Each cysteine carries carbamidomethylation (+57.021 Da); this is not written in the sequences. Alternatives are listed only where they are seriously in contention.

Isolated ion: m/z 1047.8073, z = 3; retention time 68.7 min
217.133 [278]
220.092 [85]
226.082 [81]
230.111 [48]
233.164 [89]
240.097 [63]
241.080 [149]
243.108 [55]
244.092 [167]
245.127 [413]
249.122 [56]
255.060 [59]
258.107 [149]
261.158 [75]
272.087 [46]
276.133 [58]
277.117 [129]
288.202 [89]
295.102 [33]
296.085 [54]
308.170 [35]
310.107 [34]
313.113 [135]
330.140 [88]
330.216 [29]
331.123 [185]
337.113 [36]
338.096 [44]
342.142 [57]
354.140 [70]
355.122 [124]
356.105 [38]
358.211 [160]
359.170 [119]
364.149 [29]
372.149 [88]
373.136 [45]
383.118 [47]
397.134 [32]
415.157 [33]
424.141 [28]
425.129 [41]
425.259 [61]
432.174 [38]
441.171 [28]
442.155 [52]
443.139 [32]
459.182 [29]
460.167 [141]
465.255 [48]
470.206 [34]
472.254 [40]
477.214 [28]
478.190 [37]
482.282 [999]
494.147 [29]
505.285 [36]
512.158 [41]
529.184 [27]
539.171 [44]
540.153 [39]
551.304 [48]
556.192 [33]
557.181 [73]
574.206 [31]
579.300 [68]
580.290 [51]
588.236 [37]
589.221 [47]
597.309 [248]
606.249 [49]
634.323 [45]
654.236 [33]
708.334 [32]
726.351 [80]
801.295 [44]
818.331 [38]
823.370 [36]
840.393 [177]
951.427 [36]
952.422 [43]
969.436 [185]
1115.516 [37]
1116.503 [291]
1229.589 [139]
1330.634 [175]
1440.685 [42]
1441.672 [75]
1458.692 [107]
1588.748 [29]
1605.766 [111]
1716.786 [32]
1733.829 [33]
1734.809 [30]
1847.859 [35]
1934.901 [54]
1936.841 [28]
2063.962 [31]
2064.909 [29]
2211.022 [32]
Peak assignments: 288.202 y2, 425.259 y3, 482.282 y4, 597.309 y5, 726.351 y6, 840.393 y7, 969.436 y8, 1116.503 y9, 1229.589 y10, 1330.634 y11, 1458.692 y12, 1605.766 y13, 1733.829 y14, 1847.859 y15, 1934.901 y16, 2211.022 y18, 331.123 b3, 460.167 b4, 574.206 b5, 818.331 b7, 465.255 y4-NH3, 708.334 y6-H2O, 823.370 y7-NH3, 951.427 y8-H2O, 1440.685 y12-H2O, 1441.672 y12-NH3, 1588.748 y13-NH3, 1716.786 y14-NH3, 313.113 b3-H2O, 442.155 b4-H2O, 443.139 b4-NH3, 556.192 b5-H2O, 557.181 b5-NH3, 654.236 b6-NH3, 801.295 b7-NH3, 432.174 a4, 217.133 internal PF-CO, 230.111 internal QT, 233.164 internal FI-CO, 240.097 internal QE-H2O, 243.108 internal NQ, 244.092 internal DQ, 245.127 internal PF, 249.122 internal FE-CO, 258.107 internal QE, 261.158 internal FI, 276.133 internal QF, 277.117 internal FE, 308.170 internal GHI, 330.140 internal SNQ, 354.140 internal QEN-H2O, 355.122 internal DQE-H2O, 358.211 internal PFI, 359.170 internal NPF, 364.149 internal FES, 372.149 internal QEN, 373.136 internal DQE, 459.182 internal ESNQ, 472.254 internal NPFI, 478.190 internal FESN, 634.323 internal PFIFE
Shortlist:
  SDQENPFIFESNQFQTLFENEN[Deamidated]GHIR [almost certain, 99%]
Precursor mass error: -3.5 ppm | Intensity explained: 79% | Bond coverage: 20 of 25 | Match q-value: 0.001 | Neutral mass: 3140.400 Da | Order not fixed by the main ion series: S1-Q3, P6-F7, F9-E10, I25-R26

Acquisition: Digestion enzyme: trypsin. Precursor fragmentation: HCD.